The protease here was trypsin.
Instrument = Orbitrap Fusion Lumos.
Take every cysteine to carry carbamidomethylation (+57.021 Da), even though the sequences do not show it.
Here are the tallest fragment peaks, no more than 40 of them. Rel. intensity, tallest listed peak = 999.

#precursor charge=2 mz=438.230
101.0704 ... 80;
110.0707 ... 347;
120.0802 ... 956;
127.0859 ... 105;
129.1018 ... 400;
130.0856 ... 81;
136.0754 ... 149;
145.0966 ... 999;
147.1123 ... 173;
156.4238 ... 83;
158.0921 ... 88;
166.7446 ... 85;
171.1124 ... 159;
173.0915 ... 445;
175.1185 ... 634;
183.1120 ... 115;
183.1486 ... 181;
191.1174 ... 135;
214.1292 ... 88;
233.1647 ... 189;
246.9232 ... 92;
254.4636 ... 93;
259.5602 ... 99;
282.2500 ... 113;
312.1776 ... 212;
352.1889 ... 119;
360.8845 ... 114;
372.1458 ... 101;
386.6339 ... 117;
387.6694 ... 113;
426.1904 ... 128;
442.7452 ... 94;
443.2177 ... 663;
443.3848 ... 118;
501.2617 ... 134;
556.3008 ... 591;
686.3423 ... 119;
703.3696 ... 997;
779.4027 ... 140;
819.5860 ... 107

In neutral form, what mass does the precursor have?
Applying (m/z − 1.00728) × 2 yields 874.445 Da.

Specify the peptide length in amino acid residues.
It has 7 residues.

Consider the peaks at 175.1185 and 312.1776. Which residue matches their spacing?
The step is 137.0591; histidine (H) has residue mass 137.0589 and matches it.

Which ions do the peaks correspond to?
* 110.07 = H immonium
* 120.08 = F immonium
* 145.10 = a2
* 158.09 = y1-NH3
* 173.09 = b2
* 175.12 = y1
* 312.18 = y2
* 352.19 = y5²⁺
* 426.19 = y3-NH3
* 443.22 = y3
* 556.30 = y4
* 686.34 = y5-NH3
* 703.37 = y5

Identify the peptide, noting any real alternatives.
TAFLMHR (99%)

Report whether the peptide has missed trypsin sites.
No missed cleavages.

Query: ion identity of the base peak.
The peak at m/z 145.0966 is a2: the first 2 residues (TA), charge 1+, minus CO.

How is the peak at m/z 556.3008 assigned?
m/z 556.3008 is due to y4, that is, the last 4 residues (LMHR), charge 1+.